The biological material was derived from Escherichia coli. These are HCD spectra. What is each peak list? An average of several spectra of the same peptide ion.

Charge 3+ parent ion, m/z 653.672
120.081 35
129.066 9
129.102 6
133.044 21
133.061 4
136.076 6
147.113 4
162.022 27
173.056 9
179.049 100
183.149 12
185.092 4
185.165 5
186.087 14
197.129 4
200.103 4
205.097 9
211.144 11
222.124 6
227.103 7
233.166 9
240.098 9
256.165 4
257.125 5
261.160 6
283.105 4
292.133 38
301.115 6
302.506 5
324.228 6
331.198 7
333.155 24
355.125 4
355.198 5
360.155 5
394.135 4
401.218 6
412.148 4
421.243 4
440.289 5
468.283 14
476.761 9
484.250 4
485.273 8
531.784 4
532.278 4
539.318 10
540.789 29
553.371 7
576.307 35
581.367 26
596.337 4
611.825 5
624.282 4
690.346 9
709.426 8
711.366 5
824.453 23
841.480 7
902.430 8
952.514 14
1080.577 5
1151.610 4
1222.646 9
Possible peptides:
#1 IPISGIAGDQQAALFGQLC(cam) | 0.99
Modified residues: carbamidomethylation on C19
Calculated mass: 1957.9931 Da
Matched intensity: 64%
Bonds covered: 13 of 18
Taxon: Escherichia coli
Labelled peaks:
- 179.05: y1
- 292.13: y2
- 624.28: y5
- 211.14: b2
- 324.23: b3
- 468.28: b5
- 581.37: b6
- 709.43: b8
- 824.45: b9
- 952.51: b10
- 1080.58: b11
- 1151.61: b12
- 1222.65: b13
- 183.15: a2
- 440.29: a5
- 553.37: a6
- 129.07: internal AG
- 173.06: internal GD
- 186.09: internal GQ
- 200.10: internal QA
- 205.10: internal FG
- 233.17: internal LF-28
- 256.17: internal AAL
- 257.13: internal QQ
- 261.16: internal LF
- 301.12: internal GDQ
- 333.16: internal FGQ
- 355.20: internal PISG
- 539.32: internal PISGIA
- 120.08: immonium F
- 133.04: immonium C(cam)